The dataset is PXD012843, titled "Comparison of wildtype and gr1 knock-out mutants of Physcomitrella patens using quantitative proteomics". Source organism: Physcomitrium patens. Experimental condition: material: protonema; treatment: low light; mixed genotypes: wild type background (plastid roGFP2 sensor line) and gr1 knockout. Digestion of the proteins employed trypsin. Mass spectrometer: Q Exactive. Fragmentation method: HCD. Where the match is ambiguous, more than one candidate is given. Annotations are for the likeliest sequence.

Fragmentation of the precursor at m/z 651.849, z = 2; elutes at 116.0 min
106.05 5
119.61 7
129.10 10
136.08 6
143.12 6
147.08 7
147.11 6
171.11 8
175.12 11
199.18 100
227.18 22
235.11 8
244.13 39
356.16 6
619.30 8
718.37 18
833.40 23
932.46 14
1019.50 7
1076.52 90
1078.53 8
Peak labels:
175.12  y_1 +R
619.30  y_5
718.37  y_6 +V
833.40  y_7 +D
932.46  y_8 +V
1019.50  y_9 +S
1076.52  y_10 +G
227.18  b_2 +LI
199.18  a_2
143.12  IG-CO internal
171.11  IG internal
244.13  GSV internal
Match: LIGSVDVEESVR (confident)
Molecular formula: C55H95N15O21; Calculated monoisotopic mass: 1301.6827 Da; Explained intensity: 85%; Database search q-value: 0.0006; From protein: Mg-protoporphyrin IX chelatase (LOC112292484, A9SD10); Protein's organism: Physcomitrium patens; Neutral mass: 1301.683 Da; Order not fixed by the main ion series: E8-V11